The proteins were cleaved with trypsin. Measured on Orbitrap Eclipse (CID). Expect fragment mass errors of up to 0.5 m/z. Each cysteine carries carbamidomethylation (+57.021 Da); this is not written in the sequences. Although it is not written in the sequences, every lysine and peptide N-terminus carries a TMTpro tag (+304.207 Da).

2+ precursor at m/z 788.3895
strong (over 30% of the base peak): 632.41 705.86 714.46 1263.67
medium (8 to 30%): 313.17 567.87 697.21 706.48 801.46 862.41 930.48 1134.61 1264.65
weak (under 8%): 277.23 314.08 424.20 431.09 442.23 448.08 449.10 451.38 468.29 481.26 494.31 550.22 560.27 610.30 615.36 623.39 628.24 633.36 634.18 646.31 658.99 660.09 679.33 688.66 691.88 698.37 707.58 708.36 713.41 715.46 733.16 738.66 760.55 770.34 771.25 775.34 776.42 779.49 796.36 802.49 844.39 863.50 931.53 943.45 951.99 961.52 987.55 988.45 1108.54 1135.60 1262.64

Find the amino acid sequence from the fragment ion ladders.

The precursor sits at m/z 788.3895 with charge 2+, so the neutral mass is 1574.764 Da.

The y series is read from the C-terminus and starts from water plus a proton (19.018):
y2 313.17: +294.15 = a gap that fits F + F, or F + M(+15.99), or M + Y, or M(+15.99) + M(+15.99) (order open)
y3 442.23: +129.06 = E
y5 646.31: +204.08 = a gap that fits F + G, or G + M(+15.99) (order open)
y6 775.34: +129.03 = E
y7 862.41: +87.07 = S
y9 1108.54: +246.13 = a gap that fits D + M, or F + V, or M(+15.99) + V (order open)
What remains between the final y ion and the whole peptide (MH+)? 467.23 = Y with the terminal +304.21

b ions, from the N-terminus, starting at a proton (1.007):
b1 468.29: +467.28 = Y with the terminal +304.21
b2 615.36: +147.07 = F
b3 714.46: +99.10 = V
b4 801.46: +87.00 = S
b5 930.48: +129.02 = E
b6 987.55: +57.07 = G
b7 1134.61: +147.06 = F
b8 1263.67: +129.06 = E
MH+ - H2O - last b ion: 294.09 = a gap that fits F + F, or F + M(+15.99), or M + Y, or M(+15.99) + M(+15.99) (order open)

These singly charged ions give only part of the sequence: YFVSEGFE[gap 294.15].

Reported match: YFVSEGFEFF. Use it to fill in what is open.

- FF: calculated 294.137, observed 294.15
Peptide mass: 1574.762 Da (calculated).

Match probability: 99%
Annotation: [(313.17, "y(2)"), (442.23, "y(3)"), (646.31, "y(5)"), (775.34, "y(6)"), (862.41, "y(7)"), (1108.54, "y(9)"), (468.29, "b(1)"), (615.36, "b(2)"), (714.46, "b(3)"), (801.46, "b(4)"), (930.48, "b(5)"), (987.55, "b(6)"), (1134.61, "b(7)"), (1263.67, "b(8)"), (844.39, "y(7)-H2O"), (943.45, "y(8)-H2O"), (715.46, "b(3) isotope"), (776.42, "y(6) isotope"), (802.49, "b(4) isotope"), (863.50, "y(7) isotope"), (931.53, "b(5) isotope"), (988.45, "b(6) isotope"), (1135.60, "b(7) isotope"), (1264.65, "b(8) isotope")]